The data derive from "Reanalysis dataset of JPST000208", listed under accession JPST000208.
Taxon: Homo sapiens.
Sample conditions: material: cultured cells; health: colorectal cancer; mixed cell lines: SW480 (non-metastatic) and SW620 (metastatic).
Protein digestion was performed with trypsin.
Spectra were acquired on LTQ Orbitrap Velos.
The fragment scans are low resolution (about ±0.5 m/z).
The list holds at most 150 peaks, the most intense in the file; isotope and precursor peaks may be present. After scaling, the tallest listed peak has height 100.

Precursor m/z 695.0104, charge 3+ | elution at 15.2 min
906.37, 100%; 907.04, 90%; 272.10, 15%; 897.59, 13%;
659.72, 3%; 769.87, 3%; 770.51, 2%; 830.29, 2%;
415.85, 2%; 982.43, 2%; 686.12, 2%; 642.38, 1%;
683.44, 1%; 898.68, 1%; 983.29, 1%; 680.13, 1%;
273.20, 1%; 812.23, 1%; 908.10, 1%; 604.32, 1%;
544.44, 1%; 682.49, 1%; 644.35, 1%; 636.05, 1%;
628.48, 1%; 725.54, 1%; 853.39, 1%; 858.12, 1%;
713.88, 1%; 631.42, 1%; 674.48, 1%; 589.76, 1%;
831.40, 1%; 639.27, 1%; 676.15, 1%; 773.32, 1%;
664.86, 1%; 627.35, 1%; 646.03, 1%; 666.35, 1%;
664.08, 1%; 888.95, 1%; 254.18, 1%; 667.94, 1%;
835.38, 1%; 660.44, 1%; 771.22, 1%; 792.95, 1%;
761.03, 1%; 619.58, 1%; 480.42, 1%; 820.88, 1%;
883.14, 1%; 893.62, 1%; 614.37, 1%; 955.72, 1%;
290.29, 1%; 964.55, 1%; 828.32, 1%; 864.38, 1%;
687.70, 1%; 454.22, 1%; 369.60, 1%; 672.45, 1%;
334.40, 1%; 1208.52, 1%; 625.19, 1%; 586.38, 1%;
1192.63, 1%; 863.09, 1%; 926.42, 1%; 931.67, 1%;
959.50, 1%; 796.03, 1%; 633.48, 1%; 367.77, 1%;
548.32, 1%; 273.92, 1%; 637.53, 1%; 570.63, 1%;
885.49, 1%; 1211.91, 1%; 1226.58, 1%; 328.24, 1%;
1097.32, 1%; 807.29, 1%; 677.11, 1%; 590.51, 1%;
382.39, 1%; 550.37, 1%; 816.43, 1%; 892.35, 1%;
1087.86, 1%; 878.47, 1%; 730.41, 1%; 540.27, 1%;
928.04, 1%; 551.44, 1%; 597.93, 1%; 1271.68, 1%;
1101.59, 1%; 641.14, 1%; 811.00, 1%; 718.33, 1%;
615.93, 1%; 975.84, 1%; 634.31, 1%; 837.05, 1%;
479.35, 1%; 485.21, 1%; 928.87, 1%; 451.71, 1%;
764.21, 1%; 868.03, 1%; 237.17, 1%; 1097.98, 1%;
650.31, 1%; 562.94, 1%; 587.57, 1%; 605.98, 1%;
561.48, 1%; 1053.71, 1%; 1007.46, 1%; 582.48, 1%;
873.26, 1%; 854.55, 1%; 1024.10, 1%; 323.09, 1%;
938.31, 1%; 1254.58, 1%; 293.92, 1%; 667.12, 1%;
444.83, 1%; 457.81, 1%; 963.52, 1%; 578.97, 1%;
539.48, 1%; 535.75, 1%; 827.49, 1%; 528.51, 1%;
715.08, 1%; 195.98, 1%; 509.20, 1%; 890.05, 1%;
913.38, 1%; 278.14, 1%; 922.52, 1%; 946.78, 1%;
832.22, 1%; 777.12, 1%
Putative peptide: SADRREDEKAEAPLAGDPR (tentative, 60%)
Observed mass: 2082.009 Da
Peak annotations: y2 272.10, b7 830.29, b17(2+) 906.37, b17-H2O(2+) 897.59, b7 13C 831.40